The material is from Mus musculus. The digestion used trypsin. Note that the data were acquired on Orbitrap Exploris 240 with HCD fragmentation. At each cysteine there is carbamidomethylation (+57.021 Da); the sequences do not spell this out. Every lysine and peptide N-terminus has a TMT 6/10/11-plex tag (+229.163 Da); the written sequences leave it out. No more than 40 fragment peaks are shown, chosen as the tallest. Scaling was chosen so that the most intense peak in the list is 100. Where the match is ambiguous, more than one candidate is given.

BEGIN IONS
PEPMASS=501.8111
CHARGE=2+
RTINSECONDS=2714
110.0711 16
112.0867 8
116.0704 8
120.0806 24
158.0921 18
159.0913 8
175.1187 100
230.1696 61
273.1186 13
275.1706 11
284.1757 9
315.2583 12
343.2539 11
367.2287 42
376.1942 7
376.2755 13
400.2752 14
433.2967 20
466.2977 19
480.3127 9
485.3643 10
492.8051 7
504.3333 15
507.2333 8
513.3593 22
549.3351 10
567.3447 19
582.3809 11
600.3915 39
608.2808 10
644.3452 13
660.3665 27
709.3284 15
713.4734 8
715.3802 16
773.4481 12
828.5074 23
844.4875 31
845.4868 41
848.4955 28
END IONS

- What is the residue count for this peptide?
  7 amino acid residues.

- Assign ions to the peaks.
  y1 (175.1187), cleaved tag (230.1696), b4 (600.3915), y6 (660.3665), b6 (828.5074), b3 (513.3593), y1-NH3 (158.0921), b2 (400.2752), y2-NH3 (273.1186), a1 (315.2583), b1 (343.2539), b4-H2O (582.3809), a3 (485.3643), R-NH3 immonium (112.0867), b5 (713.4734), precursor-H2O^2 (492.8051)

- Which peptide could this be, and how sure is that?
  LGISLDR
Certainty: almost certain
Also possible: nothing close

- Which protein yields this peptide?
  NADH dehydrogenase [ubiquinone] iron-sulfur protein 5 (Ndufs5, Q99LY9), residues 10 to 16.

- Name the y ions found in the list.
  y1 and y6.

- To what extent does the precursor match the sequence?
  With a calculated m/z of 501.8109, the error comes to +0.4 ppm.

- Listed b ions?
  b1, b2, b3, b4, b5 and b6.